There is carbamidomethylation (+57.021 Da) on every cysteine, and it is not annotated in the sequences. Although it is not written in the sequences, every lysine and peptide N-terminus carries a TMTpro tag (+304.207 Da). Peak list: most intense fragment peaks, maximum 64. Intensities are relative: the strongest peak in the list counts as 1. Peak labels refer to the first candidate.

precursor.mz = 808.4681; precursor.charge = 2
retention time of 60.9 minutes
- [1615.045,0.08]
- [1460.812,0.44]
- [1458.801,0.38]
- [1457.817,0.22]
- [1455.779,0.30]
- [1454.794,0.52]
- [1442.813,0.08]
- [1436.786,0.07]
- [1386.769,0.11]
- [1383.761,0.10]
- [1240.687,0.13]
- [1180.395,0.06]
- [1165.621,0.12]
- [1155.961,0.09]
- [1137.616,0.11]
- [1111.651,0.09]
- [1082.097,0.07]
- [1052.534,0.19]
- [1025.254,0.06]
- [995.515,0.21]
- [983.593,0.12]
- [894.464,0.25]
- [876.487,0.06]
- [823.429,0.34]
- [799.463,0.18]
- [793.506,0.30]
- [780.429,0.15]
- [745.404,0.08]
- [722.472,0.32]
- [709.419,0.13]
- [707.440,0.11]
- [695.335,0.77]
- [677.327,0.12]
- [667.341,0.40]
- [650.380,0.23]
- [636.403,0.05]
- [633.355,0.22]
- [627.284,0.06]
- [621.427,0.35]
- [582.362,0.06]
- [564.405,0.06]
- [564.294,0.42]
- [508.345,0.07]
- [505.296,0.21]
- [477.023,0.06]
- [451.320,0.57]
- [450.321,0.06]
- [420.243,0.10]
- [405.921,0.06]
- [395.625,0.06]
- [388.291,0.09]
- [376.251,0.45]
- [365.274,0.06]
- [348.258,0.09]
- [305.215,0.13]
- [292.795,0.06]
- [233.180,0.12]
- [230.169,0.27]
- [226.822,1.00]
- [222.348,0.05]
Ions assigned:
  305.215 cleaved tag
  348.258 a1
  376.251 b1
  451.320 y1
  505.296 b2
  564.405 y2
  621.427 y3
  633.355 b3
  722.472 y4
  793.506 y5
  799.463 precursor-18^2
  823.429 b4
  894.464 b5
  983.593 y6
  995.515 b6
  1052.534 b7
  1111.651 y7
  1165.621 b8
  1240.687 y8
Putative IDs:
#1 AEQW(+3.99)ATGLK (90%)
Monoisotopic mass: 1614.9227 Da
Precursor error: -0.6 ppm
Matched intensity: 37%
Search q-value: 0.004

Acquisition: The protease used was trypsin. The measurements were made on Orbitrap Fusion Lumos.